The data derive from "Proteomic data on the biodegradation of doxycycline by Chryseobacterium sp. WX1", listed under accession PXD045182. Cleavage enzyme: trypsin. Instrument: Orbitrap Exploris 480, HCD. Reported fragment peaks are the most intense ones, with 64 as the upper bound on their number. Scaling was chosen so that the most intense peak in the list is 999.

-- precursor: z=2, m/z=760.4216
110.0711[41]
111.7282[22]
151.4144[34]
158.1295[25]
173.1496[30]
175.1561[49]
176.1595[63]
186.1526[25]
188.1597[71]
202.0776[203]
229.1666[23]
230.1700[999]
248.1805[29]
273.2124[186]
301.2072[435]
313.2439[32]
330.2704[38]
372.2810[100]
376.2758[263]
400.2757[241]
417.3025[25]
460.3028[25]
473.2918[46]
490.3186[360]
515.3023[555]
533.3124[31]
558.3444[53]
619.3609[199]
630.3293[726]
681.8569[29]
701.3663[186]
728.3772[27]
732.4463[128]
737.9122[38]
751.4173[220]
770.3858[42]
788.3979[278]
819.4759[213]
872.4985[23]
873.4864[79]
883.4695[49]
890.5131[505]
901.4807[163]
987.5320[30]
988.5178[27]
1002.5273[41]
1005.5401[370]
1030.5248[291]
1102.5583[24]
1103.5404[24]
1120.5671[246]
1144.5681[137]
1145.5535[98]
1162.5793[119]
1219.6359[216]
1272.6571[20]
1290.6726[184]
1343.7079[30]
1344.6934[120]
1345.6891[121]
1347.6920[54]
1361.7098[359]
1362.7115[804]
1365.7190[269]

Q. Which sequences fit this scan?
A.
#1 [TMT6plex]-AVDDASLENK[TMT6plex], 99%

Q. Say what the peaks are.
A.
230.1700: cleaved tag
630.3293: b4
515.3023: b3
890.5131: y6
301.2072: b1
1005.5401: y7
490.3186: y2
1030.5248: b8
788.3979: b6
376.2758: y1
1120.5671: y8
400.2757: b2
751.4173: parent-H2O++
1219.6359: y9
819.4759: y5
619.3609: y3
273.2124: a1
701.3663: b5
901.4807: b7
1144.5681: b9
732.4463: y4
372.2810: a2
873.4864: y6-NH3
883.4695: b7-H2O
473.2918: y2-NH3
770.3858: b6-H2O
1002.5273: a8
987.5320: y7-H2O
988.5178: y7-NH3
1103.5404: y8-NH3
1102.5583: y8-H2O
872.4985: y6-H2O

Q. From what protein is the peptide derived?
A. Pyridoxal-phosphate dependent enzyme (EU348_04305, A0A411DJI8, Chryseobacterium indologenes), residues 197 to 206.

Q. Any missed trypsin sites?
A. Count: 0.

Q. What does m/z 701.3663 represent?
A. At m/z 701.3663 the ion is b5, which denotes the first 5 residues (AVDDA), charge 1+.

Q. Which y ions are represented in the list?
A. y1, y2, y3, y4, y5, y6, y7, y8 and y9.